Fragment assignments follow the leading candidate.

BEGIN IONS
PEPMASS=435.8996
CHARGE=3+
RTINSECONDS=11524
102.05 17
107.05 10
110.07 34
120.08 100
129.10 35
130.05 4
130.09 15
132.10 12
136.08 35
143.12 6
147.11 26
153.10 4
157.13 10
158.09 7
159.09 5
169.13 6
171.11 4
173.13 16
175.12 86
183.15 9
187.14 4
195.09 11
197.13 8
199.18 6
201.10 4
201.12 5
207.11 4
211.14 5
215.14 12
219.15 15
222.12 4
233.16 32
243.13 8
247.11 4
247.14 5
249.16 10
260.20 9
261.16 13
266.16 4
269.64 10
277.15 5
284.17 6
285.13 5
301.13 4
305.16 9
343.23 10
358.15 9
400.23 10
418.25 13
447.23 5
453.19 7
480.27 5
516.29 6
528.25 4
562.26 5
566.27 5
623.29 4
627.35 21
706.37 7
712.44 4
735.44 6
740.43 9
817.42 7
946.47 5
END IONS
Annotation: y1 +K 147.11, y2 +H 284.17, y3 +Y 447.23, y4 +D 562.26, y7 +AAL 817.42, y8 +E 946.47, b2 +VF 247.14, y1-H2O 129.10, y1-NH3 130.09, y2-H2O 266.16, a2 219.15, imm E 102.05, imm H 110.07, imm F 120.08, imm Y 136.08
Peptide matches:
1. VFIEAALDYHK (95%)
Chemical formula: C62H92N14O17; Theoretical neutral mass: 1304.6765 Da; Precursor error: +0.4 ppm; Share of listed intensity explained: 40%; Measured neutral mass: 1304.677 Da; Specificity: one end was not made by the enzyme

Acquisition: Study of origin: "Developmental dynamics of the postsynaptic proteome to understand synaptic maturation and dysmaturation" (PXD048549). Species in the dataset: Callithrix jacchus and Mus musculus. Postsynaptic density purified by differential and sucrose gradient centrifugation; reduction, carboxymethylation, desalting, trypsin digestion; nano-LC C18 250 min gradient on Q Exactive HF-X, positive mode, top-10 data-dependent acquisition, label-free quantification. Recorded for this sample: health: normal; time: adult; extract: postsynaptic density fraction. The peptides result from digestion with trypsin. MS/MS on Q Exactive HF-X, fragmentation by HCD.